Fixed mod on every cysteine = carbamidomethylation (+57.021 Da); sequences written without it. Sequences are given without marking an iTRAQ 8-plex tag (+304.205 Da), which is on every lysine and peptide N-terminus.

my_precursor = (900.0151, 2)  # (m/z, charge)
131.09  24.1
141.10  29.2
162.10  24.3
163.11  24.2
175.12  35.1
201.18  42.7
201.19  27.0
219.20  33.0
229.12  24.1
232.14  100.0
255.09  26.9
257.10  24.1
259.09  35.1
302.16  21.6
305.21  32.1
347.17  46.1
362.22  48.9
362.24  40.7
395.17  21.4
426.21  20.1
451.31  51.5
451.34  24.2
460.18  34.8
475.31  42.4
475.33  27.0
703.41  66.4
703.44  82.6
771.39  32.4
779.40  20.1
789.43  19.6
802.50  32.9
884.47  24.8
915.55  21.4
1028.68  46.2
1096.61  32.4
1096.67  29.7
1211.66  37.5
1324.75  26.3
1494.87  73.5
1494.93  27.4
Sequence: GILDVLLPVLDDGR
Conf.: 99%
PTMs: only the fixed ones
Chemical formula: C74[13C]7H139N20[15N]O24
Theoretical neutral mass: 1798.0507 Da
Bonds covered: 10 of 13
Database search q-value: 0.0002
Residues the ladder does not order: P8-D11
Peak identities: 232.14 = y2, 703.44 = b4, 1028.68 = b7, 347.17 = y3, 475.31 = b2, 362.24 = b1, 1211.66 = y11, 175.12 = y1, 802.50 = b5, 771.39 = y7, 1096.61 = y10, 305.21 = tag ion, 1324.75 = y12, 884.47 = y8, 229.12 = internal LD, 915.55 = b6

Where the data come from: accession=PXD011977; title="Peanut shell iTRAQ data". The analysed material came from Arachis hypogaea. Sample details: run type: fraction series; material: shell; extract: high-pH reversed-phase peptide fraction; itraq channels: mixed treatment conditions. Proteins were digested with trypsin. The instrument used was TripleTOF 5600.